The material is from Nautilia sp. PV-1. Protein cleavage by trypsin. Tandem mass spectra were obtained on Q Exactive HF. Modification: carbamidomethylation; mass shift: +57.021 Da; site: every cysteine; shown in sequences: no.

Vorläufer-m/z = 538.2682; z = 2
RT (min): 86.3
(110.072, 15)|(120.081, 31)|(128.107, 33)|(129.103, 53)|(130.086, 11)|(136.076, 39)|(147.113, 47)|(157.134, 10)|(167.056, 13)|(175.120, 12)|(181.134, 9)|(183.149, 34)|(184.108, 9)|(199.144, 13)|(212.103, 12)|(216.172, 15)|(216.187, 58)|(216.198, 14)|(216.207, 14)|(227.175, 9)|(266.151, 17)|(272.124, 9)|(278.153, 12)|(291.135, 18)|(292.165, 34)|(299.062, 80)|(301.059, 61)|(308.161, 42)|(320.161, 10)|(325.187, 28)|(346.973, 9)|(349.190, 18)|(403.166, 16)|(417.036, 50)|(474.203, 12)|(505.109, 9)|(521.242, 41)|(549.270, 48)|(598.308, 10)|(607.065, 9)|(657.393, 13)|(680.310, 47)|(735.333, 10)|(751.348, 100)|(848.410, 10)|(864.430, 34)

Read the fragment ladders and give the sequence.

The precursor, m/z 538.2682 with charge state 2+, has neutral mass 1074.522 Da.

With water plus a proton (19.018) as the starting point, the y ladder from the C-terminus reads:
y1 147.113: +128.095 = K
y2 278.153: +131.040 = M
y3 349.190: +71.037 = A
y5 549.270: +200.080 = a gap consistent with A + E
y6 680.310: +131.040 = M
y7 751.348: +71.038 = A
y8 864.430: +113.082 = L/I
Gap between the last y ion and the whole peptide (MH+): 211.10 = a gap consistent with N + P

From a start of one proton (1.007), the b ions read from the N-terminal end:
b2 212.103: +211.096 = a gap consistent with N + P
b3 325.187: +113.084 = L/I

Reading, N- to C-terminus: [211.096 Da]LAM[200.080 Da]AMK (unresolved stretches are given as masses). L is written for L/I.

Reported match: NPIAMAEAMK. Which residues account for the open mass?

- NP: calculated 211.096, observed 211.096
- AE: calculated 200.080, observed 200.080
The whole peptide comes to 1074.520 Da, against 1074.522 measured.

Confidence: very high
Fragment ions: 129.103 = y1-H2O | 130.086 = y1-NH3 | 147.113 = y1 | 184.108 = a2 | 212.103 = b2 | 272.124 = int(AEA) | 278.153 = y2 | 308.161 = b3-NH3 | 325.187 = b3 | 349.190 = y3 | 403.166 = int(AMAE) | 549.270 = y5 | 680.310 = y6 | 751.348 = y7 | 864.430 = y8